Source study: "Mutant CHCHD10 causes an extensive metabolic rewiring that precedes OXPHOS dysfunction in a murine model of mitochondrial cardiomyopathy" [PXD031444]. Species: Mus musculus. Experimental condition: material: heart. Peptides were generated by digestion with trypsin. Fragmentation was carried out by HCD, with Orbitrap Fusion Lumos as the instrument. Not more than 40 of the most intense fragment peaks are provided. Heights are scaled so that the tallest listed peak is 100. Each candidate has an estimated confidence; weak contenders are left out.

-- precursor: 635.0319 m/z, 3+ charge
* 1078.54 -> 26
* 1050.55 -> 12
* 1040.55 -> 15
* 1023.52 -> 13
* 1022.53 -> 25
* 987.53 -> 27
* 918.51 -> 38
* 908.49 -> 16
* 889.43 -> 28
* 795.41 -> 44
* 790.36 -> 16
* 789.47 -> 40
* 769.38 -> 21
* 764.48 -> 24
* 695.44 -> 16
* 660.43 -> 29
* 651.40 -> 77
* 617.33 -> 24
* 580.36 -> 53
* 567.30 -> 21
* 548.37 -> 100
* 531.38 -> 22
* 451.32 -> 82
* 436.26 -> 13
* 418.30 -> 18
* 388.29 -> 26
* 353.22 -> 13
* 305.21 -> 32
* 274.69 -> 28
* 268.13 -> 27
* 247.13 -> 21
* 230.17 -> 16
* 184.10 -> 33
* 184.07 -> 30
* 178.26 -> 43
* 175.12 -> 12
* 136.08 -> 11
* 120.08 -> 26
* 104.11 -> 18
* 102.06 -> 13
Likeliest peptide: SAGPQSQLLASVIAEK[TMTpro] - 90%
Modifications: a TMTpro tag on K16; Calculated monoisotopic mass: 1902.0747 Da; Precursor mass error: -0.4 ppm; Explained intensity: 31%; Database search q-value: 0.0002; Precursor neutral mass: 1902.074 Da; Order not shown by the fragments: S1-L8, L9-S11
Fragment assignments: 102.06 Imm-E; 305.21 tag ion; 451.32 y1; 580.36 y2; 651.40 y3; 764.48 y4; 769.38 b8; 1022.53 b11-H2O; 1023.52 b11-NH3; 1040.55 b11